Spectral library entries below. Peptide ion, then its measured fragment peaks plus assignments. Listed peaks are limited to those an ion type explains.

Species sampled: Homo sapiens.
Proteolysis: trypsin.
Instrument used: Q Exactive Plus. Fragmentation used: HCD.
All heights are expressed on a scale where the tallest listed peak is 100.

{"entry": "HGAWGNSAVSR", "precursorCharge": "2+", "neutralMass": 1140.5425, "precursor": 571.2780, "MZ": [110.071, 112.087, 158.092, 159.091, 167.092, 175.119, 195.087, 238.129, 245.124, 248.114, 262.151, 266.124, 330.140, 346.647, 361.216, 424.208, 430.204, 432.256, 452.203, 519.288, 562.273, 633.330, 673.326, 690.351, 710.294, 781.331, 859.403, 876.430, 880.406, 929.457, 947.467, 986.483, 987.469, 1004.488], "h": [100, 2, 2, 4, 9, 13, 57, 1, 3, 26, 4, 22, 1, 1, 2, 6, 2, 3, 4, 4, 14, 4, 1, 29, 1, 3, 2, 37, 2, 2, 37, 3, 3, 75], "label": ["immonium H", "immonium R-NH3", "y1-NH3", "immonium W", "a2", "y1", "b2", "a3", "y2-NH3", "b3-H2O", "y2", "b3", "internal GNSA", "b7-H2O(2+)", "y3", "a4", "y8-NH3(2+)", "y4", "b4", "y5", "parent-H2O(2+)", "y6", "y7-NH3", "y7", "b7", "b8", "y8-NH3", "y8", "b9", "y9-H2O", "y9", "y10-H2O", "y10-NH3", "y10"]}
Confidence: 99%

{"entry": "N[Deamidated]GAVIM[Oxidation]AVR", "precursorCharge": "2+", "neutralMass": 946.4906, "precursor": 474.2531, "MZ": [104.053, 143.118, 145.061, 158.092, 171.113, 173.056, 175.119, 216.098, 228.134, 244.093, 257.161, 271.176, 274.186, 303.176, 315.166, 325.150, 343.162, 345.224, 428.261, 492.260, 541.346, 605.344, 640.413, 704.412, 711.453, 775.447, 832.467], "h": [13, 19, 29, 5, 8, 66, 39, 26, 5, 86, 5, 6, 7, 9, 19, 4, 10, 23, 43, 42, 100, 71, 47, 23, 11, 6, 5], "label": ["immonium M", "internal AV-CO", "a2", "y1-NH3", "internal AV", "b2", "y1", "a3", "internal GAV", "b3", "y2-NH3", "y5-CH4SO(2+)", "y2", "y5(2+)", "a4", "b4-H2O", "b4", "y3", "y4-CH4SO", "y4", "y5-CH4SO", "y5", "y6-CH4SO", "y6", "y7-CH4SO", "y7", "y8"]}
Confidence: 99%

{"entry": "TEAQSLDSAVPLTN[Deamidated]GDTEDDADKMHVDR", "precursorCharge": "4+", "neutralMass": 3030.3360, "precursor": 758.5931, "MZ": [102.055, 175.119, 203.103, 231.097, 274.102, 290.146, 298.140, 316.150, 526.273, 599.265, 657.316, 677.299, 716.311, 785.410, 802.337, 859.844, 885.380, 903.404, 910.371, 966.909, 971.460, 1006.427, 1006.932, 1015.441, 1086.483, 1087.484, 1192.522, 1201.511], "h": [27, 100, 29, 46, 17, 17, 18, 17, 35, 17, 30, 26, 26, 43, 45, 25, 22, 17, 97, 20, 25, 24, 32, 85, 17, 18, 20, 17], "label": ["immonium E", "y1", "a2", "b2", "internal DSA", "y2", "internal SLD-H2O", "internal SLD", "y4", "internal PLTN[Deamidated]GD", "y5", "y18(3+)", "y12(2+)", "y6", "y14(2+)", "y15(2+)", "b9-H2O", "b9", "y16(2+)", "y17(2+)", "y8", "y18-H2O(2+)", "y18-NH3(2+)", "y18(2+)", "y9", "y9 isotope", "y22-H2O(2+)", "y10"]}
Confidence: 99%